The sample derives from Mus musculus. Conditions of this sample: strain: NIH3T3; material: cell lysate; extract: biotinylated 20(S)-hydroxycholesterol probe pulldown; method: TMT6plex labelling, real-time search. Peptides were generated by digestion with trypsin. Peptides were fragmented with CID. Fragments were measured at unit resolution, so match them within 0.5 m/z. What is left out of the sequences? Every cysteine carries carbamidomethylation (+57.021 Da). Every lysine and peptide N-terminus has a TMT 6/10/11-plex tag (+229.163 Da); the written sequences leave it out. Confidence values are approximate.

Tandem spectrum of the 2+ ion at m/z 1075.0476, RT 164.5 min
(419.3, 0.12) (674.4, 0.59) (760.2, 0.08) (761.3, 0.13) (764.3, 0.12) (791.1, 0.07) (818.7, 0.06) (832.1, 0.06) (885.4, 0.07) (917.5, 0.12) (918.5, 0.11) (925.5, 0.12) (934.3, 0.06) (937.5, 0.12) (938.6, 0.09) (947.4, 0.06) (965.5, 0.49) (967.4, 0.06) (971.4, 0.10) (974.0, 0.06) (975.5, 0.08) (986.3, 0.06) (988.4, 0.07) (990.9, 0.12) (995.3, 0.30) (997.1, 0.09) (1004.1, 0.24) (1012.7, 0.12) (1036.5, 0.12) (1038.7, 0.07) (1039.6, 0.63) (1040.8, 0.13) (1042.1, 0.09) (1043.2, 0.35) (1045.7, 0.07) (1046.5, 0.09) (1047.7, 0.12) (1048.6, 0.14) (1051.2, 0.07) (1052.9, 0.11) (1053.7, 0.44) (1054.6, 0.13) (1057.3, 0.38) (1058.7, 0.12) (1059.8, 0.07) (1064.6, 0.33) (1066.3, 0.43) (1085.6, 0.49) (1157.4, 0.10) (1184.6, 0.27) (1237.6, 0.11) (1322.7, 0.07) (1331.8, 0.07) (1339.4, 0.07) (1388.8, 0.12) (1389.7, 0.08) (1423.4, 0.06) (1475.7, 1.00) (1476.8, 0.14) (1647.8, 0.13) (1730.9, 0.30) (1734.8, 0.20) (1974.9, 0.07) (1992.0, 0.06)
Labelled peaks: 419.3 is y3, 674.4 is b5, 761.3 is b6, 937.5 is a8, 947.4 is b8-H2O, 965.5 is b8, 988.4 is y8, 1036.5 is a9, 1046.5 is b9-H2O, 1064.6 is b9, 1066.3 is parent-H2O^2, 1085.6 is y9, 1184.6 is y10, 1331.8 is y11, 1388.8 is y12, 1475.7 is y13, 1476.8 is y13 isotope, 1647.8 is y15, 1730.9 is b15, 1734.8 is y16, 1974.9 is b17
Possible sequences:
- NASGDSGFVPNNILDIMR (prob. 99%)
Modified residues: only the fixed ones; Elemental formula: C89[13C]4H150N25[15N]O30S; Calculated monoisotopic mass: 2148.0836 Da; Cleavages seen: 10 of 17; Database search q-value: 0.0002; From protein: Epidermal growth factor receptor kinase substrate 8 (Eps8, Q08509); Order taken from the database: N1-A2, G4-D5, N11-D15, I16-M17